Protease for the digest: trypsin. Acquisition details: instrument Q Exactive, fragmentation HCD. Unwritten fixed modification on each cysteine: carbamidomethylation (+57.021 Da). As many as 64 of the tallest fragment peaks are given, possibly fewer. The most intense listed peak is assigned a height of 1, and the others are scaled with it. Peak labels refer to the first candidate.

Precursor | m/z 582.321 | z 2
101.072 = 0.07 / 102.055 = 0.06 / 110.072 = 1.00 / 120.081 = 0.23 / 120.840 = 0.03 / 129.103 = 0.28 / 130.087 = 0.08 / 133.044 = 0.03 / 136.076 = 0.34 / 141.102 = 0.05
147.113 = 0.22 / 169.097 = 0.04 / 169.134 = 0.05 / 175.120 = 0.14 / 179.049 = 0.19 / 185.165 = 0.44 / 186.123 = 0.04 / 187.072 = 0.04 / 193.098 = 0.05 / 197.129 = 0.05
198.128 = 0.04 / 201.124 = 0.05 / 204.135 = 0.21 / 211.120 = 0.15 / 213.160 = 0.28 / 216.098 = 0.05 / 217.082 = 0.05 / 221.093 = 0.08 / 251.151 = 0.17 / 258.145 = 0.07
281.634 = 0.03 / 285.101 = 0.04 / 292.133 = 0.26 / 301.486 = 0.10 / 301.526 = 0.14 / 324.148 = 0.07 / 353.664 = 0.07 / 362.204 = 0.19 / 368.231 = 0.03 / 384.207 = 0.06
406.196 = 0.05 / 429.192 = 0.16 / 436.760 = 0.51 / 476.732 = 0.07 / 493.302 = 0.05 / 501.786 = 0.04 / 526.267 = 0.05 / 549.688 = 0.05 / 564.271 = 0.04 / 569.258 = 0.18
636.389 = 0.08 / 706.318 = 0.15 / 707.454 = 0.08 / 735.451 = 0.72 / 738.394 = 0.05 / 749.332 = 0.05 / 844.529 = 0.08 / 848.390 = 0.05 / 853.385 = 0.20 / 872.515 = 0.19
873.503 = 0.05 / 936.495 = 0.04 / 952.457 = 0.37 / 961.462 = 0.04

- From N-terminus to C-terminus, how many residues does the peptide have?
  Its length is 10 residues.

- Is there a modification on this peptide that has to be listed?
  None.

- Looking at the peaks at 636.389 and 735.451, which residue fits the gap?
  Gap of 99.062 observed, consistent with residue mass 99.068 for valine (V).

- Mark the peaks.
  y1 +C = 179.049, y2 +L = 292.133, y3 +H = 429.192, y6 +PIV = 738.394, y8 +PT = 936.495, b6 = 636.389, b7 +V = 735.451, b7++ = 368.231, b8 +H = 872.515, b8++ = 436.760, b9++ +L = 493.302, b2-NH3 = 211.120, a7 = 707.454, H immonium = 110.072, C(cam) immonium = 133.044

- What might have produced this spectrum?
  ARPTPIVHLC
Certainty: very high, 99%